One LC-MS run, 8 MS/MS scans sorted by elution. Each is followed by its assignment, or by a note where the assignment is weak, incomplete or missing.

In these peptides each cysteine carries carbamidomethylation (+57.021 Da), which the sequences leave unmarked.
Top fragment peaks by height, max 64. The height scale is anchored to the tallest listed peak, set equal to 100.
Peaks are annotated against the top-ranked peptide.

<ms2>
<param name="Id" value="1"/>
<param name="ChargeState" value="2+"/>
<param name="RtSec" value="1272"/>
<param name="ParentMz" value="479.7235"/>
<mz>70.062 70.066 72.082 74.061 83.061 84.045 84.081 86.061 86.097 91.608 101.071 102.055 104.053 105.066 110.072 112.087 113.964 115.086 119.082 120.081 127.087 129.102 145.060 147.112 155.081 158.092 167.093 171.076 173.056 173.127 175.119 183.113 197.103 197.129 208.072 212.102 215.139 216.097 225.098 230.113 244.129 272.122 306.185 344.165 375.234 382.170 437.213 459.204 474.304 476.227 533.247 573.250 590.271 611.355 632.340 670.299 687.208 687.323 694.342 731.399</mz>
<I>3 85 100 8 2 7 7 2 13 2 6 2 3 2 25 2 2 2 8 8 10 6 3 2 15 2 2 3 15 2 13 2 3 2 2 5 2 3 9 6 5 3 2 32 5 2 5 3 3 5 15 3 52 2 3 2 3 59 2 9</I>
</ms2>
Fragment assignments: 175.119 -> y1+ +R, 476.227 -> y4+ +PGM[Oxidation], 533.247 -> y5+ +G, 590.271 -> y6+ +G, 687.323 -> y7+ +P, 344.165 -> y7++, 173.056 -> b2+ +DG, 272.122 -> b3+ +V, 158.092 -> y1-NH3+, 459.204 -> y4-NH3+, 670.299 -> y7-NH3+, 145.060 -> a2+, 244.129 -> a3+, 127.087 -> int(PG-CO), 155.081 -> int(PG), 197.129 -> int(VP), 212.102 -> int(PGG), 70.066 -> immonium P, 72.082 -> immonium V, 104.053 -> immonium M, 112.087 -> immonium R-NH3
Top hit: DGVPGGPGM[Oxidation]R
Estimated probability: 0.98
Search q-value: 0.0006

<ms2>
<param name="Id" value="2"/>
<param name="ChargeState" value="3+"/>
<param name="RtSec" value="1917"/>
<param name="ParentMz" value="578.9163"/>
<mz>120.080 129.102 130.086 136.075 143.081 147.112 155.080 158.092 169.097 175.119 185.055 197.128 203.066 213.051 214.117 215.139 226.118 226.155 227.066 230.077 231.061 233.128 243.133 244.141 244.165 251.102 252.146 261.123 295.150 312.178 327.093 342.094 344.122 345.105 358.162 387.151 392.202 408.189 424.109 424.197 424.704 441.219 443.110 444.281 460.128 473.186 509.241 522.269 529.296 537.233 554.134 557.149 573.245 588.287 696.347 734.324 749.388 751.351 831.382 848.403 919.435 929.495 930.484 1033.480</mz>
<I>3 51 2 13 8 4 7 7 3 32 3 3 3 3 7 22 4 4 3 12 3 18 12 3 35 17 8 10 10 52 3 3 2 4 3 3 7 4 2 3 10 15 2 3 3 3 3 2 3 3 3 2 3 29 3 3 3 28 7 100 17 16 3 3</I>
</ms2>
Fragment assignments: 175.119 -> y1+ +R, 312.178 -> y2+ +H, 441.219 -> y3+ +E, 588.287 -> y4+ +F, 751.351 -> y5+ +Y, 848.403 -> y6+ +P, 424.704 -> y6++, 919.435 -> y7+ +A, 1033.480 -> y8+ +N, 243.133 -> b2+ +IE, 358.162 -> b3+ +D, 473.186 -> b4+ +D, 158.092 -> y1-NH3+, 295.150 -> y2-NH3+, 424.197 -> y3-NH3+, 734.324 -> y5-NH3+, 831.382 -> y6-NH3+, 215.139 -> a2+, 573.245 -> prec-NH3+++, 169.097 -> int(AP), 203.066 -> int(DD-CO), 230.077 -> int(DN), 231.061 -> int(DD), 233.128 -> int(PY-CO), 261.123 -> int(PY), 344.122 -> int(NDN), 345.105 -> int(DDN), 408.189 -> int(PYF), 460.128 -> int(DDND), 537.233 -> int(PYFE), 120.080 -> immonium F, 136.075 -> immonium Y
Top hit: IEDDNDNAPYFEHR
Estimated probability: 0.99
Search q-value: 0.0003

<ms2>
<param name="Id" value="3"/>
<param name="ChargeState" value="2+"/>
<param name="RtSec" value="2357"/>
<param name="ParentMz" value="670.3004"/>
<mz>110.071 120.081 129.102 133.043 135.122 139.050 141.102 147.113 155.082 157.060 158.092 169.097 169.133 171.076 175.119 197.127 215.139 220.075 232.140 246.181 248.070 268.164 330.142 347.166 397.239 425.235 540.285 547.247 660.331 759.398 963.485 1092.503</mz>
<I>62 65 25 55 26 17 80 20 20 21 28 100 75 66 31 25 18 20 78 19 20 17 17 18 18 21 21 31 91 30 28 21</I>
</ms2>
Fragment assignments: 175.119 -> y1+ +R, 232.140 -> y2+ +G, 347.166 -> y3+ +D, 547.247 -> y5+ +AE, 660.331 -> y6+ +L, 759.398 -> y7+ +V, 963.485 -> y9+ +GF, 248.070 -> b2+ +CS, 158.092 -> y1-NH3+, 330.142 -> y3-NH3+, 133.043 -> a1+, 220.075 -> a2+, 120.081 -> immonium F
Top hit: CSEGFVLAEDGR
Estimated probability: 0.99
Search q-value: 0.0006

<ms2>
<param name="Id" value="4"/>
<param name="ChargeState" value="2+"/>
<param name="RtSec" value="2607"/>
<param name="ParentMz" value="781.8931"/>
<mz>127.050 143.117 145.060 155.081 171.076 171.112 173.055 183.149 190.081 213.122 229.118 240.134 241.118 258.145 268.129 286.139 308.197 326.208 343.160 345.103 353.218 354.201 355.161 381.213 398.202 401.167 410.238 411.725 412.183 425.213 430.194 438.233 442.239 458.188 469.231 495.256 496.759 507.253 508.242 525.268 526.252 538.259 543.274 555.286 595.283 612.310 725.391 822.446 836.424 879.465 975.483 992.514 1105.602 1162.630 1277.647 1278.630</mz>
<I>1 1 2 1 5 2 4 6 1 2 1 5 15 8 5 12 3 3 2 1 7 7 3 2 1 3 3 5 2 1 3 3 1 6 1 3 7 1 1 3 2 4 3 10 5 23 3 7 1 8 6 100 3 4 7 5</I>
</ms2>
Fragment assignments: no assignments
Top hit: no reliable match

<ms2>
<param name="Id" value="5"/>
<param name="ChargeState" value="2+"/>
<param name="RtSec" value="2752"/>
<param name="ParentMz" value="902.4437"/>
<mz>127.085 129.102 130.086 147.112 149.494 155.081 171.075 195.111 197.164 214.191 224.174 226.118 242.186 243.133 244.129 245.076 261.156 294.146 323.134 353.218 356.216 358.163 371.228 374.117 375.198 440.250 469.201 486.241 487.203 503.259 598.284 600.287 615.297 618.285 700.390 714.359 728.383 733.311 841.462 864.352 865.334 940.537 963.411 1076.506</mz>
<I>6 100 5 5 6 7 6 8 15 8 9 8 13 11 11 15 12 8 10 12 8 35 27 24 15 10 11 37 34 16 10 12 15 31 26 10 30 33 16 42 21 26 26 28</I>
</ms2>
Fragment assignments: 147.112 -> y1+ +K, 261.156 -> y2+ +N, 375.198 -> y3+ +N, 503.259 -> y4+ +Q, 618.285 -> y5+ +D, 733.311 -> y6+ +D, 864.352 -> y7+ +M, 963.411 -> y8+ +V, 1076.506 -> y9+ +L, 242.186 -> b2+ +KL, 371.228 -> b3+ +E, 615.297 -> b5+ +DE, 728.383 -> b6+ +I, 841.462 -> b7+ +L, 940.537 -> b8+ +V, 129.102 -> y1-H2O+, 130.086 -> y1-NH3+, 244.129 -> y2-NH3+, 224.174 -> b2-H2O+, 353.218 -> b3-H2O+, 214.191 -> a2+, 700.390 -> a6+, 243.133 -> int(LE), 245.076 -> int(ED), 356.216 -> int(EIL), 358.163 -> int(LED), 374.117 -> int(EDE), 487.203 -> int(LEDE)
Top hit: KLEDEILVMDDQNNK
Estimated probability: 0.99
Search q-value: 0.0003

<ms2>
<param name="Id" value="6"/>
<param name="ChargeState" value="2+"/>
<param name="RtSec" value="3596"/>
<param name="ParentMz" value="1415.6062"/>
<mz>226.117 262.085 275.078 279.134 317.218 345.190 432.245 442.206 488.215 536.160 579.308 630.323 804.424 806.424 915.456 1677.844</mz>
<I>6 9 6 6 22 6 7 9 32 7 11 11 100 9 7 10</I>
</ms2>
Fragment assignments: 317.218 -> y3+ +GLK, 432.245 -> y4+ +D, 579.308 -> y5+ +F, 804.424 -> y8+ +PGA, 262.085 -> b2+ +NM[Oxidation], 536.160 -> b4+ +NC, 915.456 -> y9-H2O+, 226.117 -> int(PGA), 275.078 -> int(NC), 488.215 -> int(PGAFD)
Top hit: NM[Oxidation]NCIEM[Oxidation]GGNPLENSGFEPGAFDGLK
Estimated probability: 0.90
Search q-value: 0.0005

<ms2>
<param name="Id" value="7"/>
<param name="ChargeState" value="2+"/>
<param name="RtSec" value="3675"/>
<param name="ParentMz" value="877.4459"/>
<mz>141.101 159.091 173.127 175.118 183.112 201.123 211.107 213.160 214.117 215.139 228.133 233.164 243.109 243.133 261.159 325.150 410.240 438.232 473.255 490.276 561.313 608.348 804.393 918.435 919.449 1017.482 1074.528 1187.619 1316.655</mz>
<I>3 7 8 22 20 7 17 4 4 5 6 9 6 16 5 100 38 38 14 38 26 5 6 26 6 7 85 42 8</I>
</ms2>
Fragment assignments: 175.118 -> y1+ +R, 490.276 -> y4+ +PFA, 561.313 -> y5+ +A, 804.393 -> y7+ +NE, 918.435 -> y8+ +N, 1074.528 -> y10+ +GV, 1187.619 -> y11+ +I, 1316.655 -> y12+ +E, 211.107 -> b2+ +[Gln->pyro-Glu]-QV, 325.150 -> b3+ +N, 438.232 -> b4+ +L, 473.255 -> y4-NH3+, 183.112 -> a2+, 410.240 -> a4+, 214.117 -> int(VN), 215.139 -> int(LE-CO), 228.133 -> int(NL), 243.133 -> int(LE)
Top hit: [Gln->pyro-Glu]-QVNLEIGVNNEAPFAR
Estimated probability: 0.99
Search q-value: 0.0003

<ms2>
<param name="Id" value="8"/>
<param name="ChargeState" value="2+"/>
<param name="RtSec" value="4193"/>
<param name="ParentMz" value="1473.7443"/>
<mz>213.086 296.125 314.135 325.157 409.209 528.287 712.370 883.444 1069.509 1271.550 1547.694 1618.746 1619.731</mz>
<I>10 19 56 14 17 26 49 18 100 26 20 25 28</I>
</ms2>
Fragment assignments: 528.287 -> y5+, 712.370 -> y7+ +PS, 883.444 -> y9+ +GN, 1069.509 -> y11+ +GE, 1271.550 -> y13+ +SD, 1547.694 -> y15+ +LY, 1618.746 -> y16+ +A, 213.086 -> int(PD), 296.125 -> int(PDT-H2O), 314.135 -> int(PDT)
Top hit: LIPDTLYSVNLVALYSDGEGNPSPAQGR
Estimated probability: 0.90
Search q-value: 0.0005

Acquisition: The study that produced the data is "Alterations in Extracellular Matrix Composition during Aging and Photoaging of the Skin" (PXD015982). Sample from Homo sapiens. Sample conditions: material: skin, hip. The digest was prepared with trypsin. Measured on LTQ Orbitrap Velos.